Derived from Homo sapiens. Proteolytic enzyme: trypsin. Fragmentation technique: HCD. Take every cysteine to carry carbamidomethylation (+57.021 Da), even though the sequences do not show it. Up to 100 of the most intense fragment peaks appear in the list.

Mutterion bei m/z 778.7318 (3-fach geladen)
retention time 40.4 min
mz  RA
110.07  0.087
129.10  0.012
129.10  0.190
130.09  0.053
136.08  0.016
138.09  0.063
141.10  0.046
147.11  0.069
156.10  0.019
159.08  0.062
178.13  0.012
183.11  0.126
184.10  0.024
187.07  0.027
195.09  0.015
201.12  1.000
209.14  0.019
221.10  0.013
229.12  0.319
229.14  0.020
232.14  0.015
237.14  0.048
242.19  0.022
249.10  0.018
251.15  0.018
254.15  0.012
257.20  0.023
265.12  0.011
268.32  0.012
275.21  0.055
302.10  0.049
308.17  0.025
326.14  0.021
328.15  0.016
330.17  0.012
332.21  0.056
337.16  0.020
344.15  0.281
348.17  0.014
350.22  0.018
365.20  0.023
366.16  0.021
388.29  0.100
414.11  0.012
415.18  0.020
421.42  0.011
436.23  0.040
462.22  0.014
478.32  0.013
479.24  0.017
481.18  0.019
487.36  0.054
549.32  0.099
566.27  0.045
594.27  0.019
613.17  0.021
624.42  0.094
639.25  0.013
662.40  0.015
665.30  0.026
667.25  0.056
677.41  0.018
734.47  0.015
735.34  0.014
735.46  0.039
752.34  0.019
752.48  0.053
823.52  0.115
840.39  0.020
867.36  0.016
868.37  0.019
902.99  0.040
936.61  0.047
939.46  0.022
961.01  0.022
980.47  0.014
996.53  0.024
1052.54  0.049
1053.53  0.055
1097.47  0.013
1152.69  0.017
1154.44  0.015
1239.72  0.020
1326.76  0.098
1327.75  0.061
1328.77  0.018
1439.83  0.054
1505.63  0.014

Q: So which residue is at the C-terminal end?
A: It is lysine (K).

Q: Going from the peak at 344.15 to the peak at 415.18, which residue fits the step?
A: With a residue mass of 71.04, alanine (A) matches the gap of 71.03.

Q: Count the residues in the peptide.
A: 22 residues in total.

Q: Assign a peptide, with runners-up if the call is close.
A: DLDADGNGHLSSSELAQHVLKK
Posterior probability: 0.99

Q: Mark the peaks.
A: 147.11 -> y1 | 275.21 -> y2 | 388.29 -> y3 | 487.36 -> y4 | 624.42 -> y5 | 752.48 -> y6 | 823.52 -> y7 | 936.61 -> y8 | 1152.69 -> y10 | 1239.72 -> y11 | 1326.76 -> y12 | 1439.83 -> y13 | 902.99 -> y17²⁺ | 1053.53 -> y20²⁺ | 229.12 -> b2 | 344.15 -> b3 | 415.18 -> b4 | 129.10 -> y1-H2O | 130.09 -> y1-NH3 | 257.20 -> y2-H2O | 735.46 -> y6-NH3 | 326.14 -> b3-H2O | 201.12 -> a2 | 159.08 -> internal DA-CO | 187.07 -> internal DA | 195.09 -> internal GH | 209.14 -> internal HV-CO | 237.14 -> internal HV | 242.19 -> internal LK | 251.15 -> internal HL | 302.10 -> internal DAD | 308.17 -> internal GHL | 330.17 -> internal SEL | 337.16 -> internal AQH | 350.22 -> internal HVL | 365.20 -> internal QHV | 366.16 -> internal GNGH | 436.23 -> internal AQHV | 478.32 -> internal HVLK | 110.07 -> Imm-H

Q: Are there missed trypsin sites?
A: 1 (after K21).

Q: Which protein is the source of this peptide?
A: Follistatin-related protein 4 (FSTL4, Q6MZW2), residues 185 to 206.

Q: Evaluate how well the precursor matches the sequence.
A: The mass error is +5.3 ppm, as the calculated m/z is 778.7277.

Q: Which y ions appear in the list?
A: y1, y2, y3, y4, y5, y6, y7, y8, y10, y11, y12, y13, y17 and y20.